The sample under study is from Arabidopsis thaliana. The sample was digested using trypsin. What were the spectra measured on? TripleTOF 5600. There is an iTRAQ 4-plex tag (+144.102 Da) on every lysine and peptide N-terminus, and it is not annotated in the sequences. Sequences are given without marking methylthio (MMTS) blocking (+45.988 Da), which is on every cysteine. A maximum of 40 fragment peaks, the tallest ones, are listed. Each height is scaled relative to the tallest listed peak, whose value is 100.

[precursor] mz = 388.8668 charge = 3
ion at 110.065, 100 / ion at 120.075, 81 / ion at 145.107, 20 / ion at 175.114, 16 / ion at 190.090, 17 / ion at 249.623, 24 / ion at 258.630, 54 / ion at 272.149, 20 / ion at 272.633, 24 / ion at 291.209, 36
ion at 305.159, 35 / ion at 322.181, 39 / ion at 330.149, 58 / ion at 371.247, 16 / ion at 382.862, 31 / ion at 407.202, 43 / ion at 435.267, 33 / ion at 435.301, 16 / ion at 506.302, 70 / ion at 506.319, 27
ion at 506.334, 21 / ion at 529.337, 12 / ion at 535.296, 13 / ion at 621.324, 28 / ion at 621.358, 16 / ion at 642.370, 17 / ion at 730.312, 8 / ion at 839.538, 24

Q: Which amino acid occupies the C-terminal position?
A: Arginine, i.e. R.

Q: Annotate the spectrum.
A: {"y1 +R": 175.114, "y2 +F": 322.181, "y3 +L": 435.267, "y4 +A": 506.302, "y5 +D": 621.324, "b2 +FD": 407.202, "b3^2+ +H": 272.633, "b4^2+ +D": 330.149, "b5 +A": 730.312, "y2-17": 305.159, "prec-18^3+": 382.862, "cleaved tag": 145.107}

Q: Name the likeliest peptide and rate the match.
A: FDHDALFR
ID confidence: 99%

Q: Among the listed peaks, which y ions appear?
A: y1, y2, y3, y4 and y5.

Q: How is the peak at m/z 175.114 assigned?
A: What appears at m/z 175.114 is y1, namely the last residue (R), charge 1+.

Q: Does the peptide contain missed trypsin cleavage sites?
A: Zero missed sites.

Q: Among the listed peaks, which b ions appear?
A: b2, b3, b4 and b5.